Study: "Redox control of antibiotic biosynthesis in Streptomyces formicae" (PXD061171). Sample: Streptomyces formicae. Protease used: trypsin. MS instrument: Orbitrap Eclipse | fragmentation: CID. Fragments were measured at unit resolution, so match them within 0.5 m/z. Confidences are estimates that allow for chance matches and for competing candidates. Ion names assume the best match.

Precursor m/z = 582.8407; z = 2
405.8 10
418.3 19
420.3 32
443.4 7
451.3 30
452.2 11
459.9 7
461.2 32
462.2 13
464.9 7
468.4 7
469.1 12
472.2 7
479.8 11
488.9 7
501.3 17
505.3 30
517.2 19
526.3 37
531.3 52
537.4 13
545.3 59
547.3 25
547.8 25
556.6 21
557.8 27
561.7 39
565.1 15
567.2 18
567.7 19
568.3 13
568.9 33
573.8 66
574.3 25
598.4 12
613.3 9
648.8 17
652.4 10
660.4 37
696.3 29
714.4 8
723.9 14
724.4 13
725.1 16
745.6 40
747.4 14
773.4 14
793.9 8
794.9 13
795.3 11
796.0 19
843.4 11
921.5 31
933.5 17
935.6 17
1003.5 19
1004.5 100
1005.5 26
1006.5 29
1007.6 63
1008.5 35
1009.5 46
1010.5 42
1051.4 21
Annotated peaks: 505.3 y4+ | 747.4 y6+ +LE | 418.3 b1+ +(+304.21)-L | 531.3 b2+ +L | 660.4 b3+ +E | 773.4 b4+ +L | 933.5 b5+ +C(+57.02) | 573.8 prec-H2O++
Proposed peptide: (+304.21)-LLELC(+57.02)GR 80%; else (+304.21)-LLEC(+57.02)LGR 5%
Another sequence also explains some of the peaks.
Observed mass: 1163.667 Da